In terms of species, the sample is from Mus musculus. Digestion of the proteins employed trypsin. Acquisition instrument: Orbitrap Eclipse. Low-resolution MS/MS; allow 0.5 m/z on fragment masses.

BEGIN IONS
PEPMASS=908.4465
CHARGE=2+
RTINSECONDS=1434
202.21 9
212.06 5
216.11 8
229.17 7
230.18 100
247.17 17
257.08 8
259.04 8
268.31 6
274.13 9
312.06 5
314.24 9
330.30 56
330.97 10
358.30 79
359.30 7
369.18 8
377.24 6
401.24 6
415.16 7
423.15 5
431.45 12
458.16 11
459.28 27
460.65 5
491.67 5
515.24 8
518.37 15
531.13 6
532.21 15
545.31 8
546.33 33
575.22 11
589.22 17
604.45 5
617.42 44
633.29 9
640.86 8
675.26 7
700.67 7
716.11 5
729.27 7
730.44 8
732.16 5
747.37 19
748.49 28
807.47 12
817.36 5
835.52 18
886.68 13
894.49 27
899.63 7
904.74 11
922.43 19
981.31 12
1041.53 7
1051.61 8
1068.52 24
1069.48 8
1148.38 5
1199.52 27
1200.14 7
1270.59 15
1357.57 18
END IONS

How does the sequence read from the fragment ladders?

Precursor: m/z 908.4465; charge: 2+; neutral mass: 1814.878 Da.

We read the y series from the C-terminus, starting from water plus a proton (19.018):
y2 274.13: +255.11 = a mass that would fit R + V
y 532.21: +258.08 = tentatively E + E
y 633.29: +101.08 = T
y 747.37: +114.08 = tentatively N, or G + G
y 894.49: +147.12 = F
y 1068.52: +174.03 = tentatively S + S
y 1199.52: +131.00 = M
y 1270.59: +71.07 = A
y 1357.57: +86.98 = S
Last y -> MH+ (whole peptide): 458.32 = a mass that would fit D + N, or Q + T, after taking off the terminal +229.16

Here is the b series, read from the N-terminus and starting from a proton (1.007):
b1 358.30: +357.29 = Q with the terminal +229.16
b2 459.28: +100.98 = T
b3 546.33: +87.05 = S
b4 617.42: +71.09 = A
b5 748.49: +131.07 = M
b6 835.52: +87.03 = S
b7 922.43: +86.91 = S

That gives (tmt)-QTSAMSSF[gap 114.08]T[gap 258.08][gap 255.11]; these steps do not settle the rest.

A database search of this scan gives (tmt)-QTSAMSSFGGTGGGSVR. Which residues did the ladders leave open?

GG weighs 114.043, for the gap of 114.08.
GGGS weighs 258.096, for the gap of 258.08.
VR weighs 255.170, for the gap of 255.11.
Its calculated mass is 1814.878 Da, and the precursor gives 1814.878.

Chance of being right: 99%
Annotation:
| m/z | ion |
|---|---|
| 257.08 | y2-17 |
| 274.13 | y2 |
| 330.30 | a1 |
| 358.30 | b1 |
| 359.30 | b1+i |
| 401.24 | y4-17 |
| 458.16 | y5-17 |
| 459.28 | b2 |
| 515.24 | y6-17 |
| 518.37 | a3 |
| 532.21 | y6 |
| 546.33 | b3 |
| 617.42 | b4 |
| 633.29 | y7 |
| 729.27 | y9-18 |
| 747.37 | y9 |
| 748.49 | b5 |
| 807.47 | a6 |
| 817.36 | b6-18 |
| 835.52 | b6 |
| 894.49 | y10 |
| 899.63 | parent-18^2 |
| 922.43 | b7 |
| 1041.53 | a8 |
| 1051.61 | b8-18 |
| 1068.52 | y12 |
| 1199.52 | y13 |
| 1270.59 | y14 |
| 1357.57 | y15 |